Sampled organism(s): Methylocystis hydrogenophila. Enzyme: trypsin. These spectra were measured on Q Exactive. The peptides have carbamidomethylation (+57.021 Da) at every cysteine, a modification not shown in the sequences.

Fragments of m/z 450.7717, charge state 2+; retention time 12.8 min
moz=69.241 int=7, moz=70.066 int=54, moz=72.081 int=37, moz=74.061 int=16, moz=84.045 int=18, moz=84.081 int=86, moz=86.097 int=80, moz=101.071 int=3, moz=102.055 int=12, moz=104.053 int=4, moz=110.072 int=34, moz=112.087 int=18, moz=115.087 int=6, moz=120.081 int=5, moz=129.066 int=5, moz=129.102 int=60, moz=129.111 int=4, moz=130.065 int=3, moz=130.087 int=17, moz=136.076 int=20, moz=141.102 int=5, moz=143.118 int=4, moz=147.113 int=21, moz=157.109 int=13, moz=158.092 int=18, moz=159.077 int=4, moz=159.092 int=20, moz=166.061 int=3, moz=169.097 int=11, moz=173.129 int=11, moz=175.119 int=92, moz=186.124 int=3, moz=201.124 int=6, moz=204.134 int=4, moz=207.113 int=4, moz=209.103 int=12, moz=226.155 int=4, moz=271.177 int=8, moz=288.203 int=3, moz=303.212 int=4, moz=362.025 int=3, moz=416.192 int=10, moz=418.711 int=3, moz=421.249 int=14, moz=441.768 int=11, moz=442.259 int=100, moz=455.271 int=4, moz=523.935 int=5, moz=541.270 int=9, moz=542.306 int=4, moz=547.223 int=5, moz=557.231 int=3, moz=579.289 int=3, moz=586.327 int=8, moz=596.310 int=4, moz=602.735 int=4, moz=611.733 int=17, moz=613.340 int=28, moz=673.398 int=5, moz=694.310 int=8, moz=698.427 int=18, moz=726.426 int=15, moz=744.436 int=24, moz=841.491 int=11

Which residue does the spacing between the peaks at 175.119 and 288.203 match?
That is a gap of 113.084, so it matches leucine or isoleucine (L/I) (residue mass 113.084).

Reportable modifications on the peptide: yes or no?
The answer is no.

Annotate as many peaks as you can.
y1 +R 175.119, y2 +I 288.203, y6 673.398, y7 +A 744.436, b4 455.271, b5 +S 542.306, b6 +A 613.340, b7 +I 726.426, y1-H2O 157.109, y1-NH3 158.092, y2-NH3 271.177, b6-NH3 596.310, a1 129.111, a7 698.427, p-H2O++ 441.768, p-NH3++ 442.259, int. SA 159.077, V immonium 72.081, Q-NH3 immonium 84.045, L/I immonium 86.097, Q immonium 101.071, R-NH3 immonium 112.087

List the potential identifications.
  RAVQSAIR | 0.99

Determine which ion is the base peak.
m/z 442.259 is due to p-NH3++, that is, the whole peptide after loss of ammonia.

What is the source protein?
Small ribosomal subunit protein uS3 (rpsC, A0A9W6GX96, Methylocystis echinoides), residues 136 to 143 (other genes whose proteins hold it: 1).

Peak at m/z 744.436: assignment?
What appears at m/z 744.436 is y7, namely the last 7 residues (AVQSAIR), charge 1+.